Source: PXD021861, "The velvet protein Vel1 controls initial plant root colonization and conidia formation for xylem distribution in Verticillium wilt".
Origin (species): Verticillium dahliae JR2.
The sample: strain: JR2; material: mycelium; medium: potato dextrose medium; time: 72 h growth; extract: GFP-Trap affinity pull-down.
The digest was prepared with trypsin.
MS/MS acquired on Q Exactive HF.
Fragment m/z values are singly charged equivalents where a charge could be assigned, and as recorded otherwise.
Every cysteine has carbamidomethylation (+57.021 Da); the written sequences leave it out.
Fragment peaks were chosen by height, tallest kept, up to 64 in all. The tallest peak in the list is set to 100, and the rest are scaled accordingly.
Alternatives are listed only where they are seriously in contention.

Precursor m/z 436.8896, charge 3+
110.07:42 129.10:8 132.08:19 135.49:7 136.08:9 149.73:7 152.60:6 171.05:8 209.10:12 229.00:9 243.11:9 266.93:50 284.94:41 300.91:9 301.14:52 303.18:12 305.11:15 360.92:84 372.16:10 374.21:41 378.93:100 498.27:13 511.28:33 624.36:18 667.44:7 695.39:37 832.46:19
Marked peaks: 303.18: y(3) +AGR, 374.21: y(4) +A, 511.28: y(5) +H, 624.36: y(6) +I, 695.39: y(7) +A, 832.46: y(8) +H, 498.27: y(9)^2 +Y, 243.11: b(2) +NQ, 372.16: int(AYH), 110.07: imm(H), 136.08: imm(Y)
Proposed sequence: NQAYHAIHAAGR
Certainty: 99%
PTMs: none | Error: -1.0 ppm | Matched intensity: 36% | Bonds covered: 8 of 11 | Neutral mass: 1307.647 Da | Residues the ladder does not order: N1-Q2, A10-R12